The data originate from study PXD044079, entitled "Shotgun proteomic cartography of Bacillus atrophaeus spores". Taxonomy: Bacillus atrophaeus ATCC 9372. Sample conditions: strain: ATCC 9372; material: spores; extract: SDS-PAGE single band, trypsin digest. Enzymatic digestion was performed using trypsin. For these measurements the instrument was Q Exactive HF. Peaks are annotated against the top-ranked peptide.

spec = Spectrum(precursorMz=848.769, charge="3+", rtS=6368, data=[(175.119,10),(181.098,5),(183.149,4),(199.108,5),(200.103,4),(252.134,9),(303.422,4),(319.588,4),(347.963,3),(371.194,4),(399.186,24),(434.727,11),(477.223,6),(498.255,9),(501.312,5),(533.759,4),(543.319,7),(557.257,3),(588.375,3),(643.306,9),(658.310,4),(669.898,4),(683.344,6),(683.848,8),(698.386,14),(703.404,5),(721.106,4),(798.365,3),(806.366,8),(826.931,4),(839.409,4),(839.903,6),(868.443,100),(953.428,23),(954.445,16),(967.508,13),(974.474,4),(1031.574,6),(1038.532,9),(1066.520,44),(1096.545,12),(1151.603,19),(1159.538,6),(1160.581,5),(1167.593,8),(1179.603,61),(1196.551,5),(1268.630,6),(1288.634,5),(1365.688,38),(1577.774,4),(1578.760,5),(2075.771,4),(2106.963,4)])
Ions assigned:
- y1 +R, 175.12
- y4 +NMH, 557.26
- y5 +T, 658.31
- y7 +PI, 868.44
- y7 2+, 434.73
- y8 +V, 967.51
- y9 +E, 1096.55
- y10 +A, 1167.59
- y11 +T, 1268.63
- y12 +P, 1365.69
- y12 2+, 683.34
- b5, 643.31
- b6 +Y, 806.37
- b7 +F, 953.43
- b7 2+, 477.22
- b8 +L, 1066.52
- b8 2+, 533.76
- b9 +I, 1179.60
- b13, 1577.77
- a9, 1151.60
- int. PT-H2O, 181.10
- int. PT, 199.11
- int. PTAE, 399.19
- int. PTAEV, 498.26
- y12 2+ isotope, 683.85
Match: IREEDYFLIPTAEVPITNMHR (prob. 99%)
Modified residues: none; Formula: C114H178N30O34S; Bonds covered: 13 of 20; Neutral mass: 2543.285 Da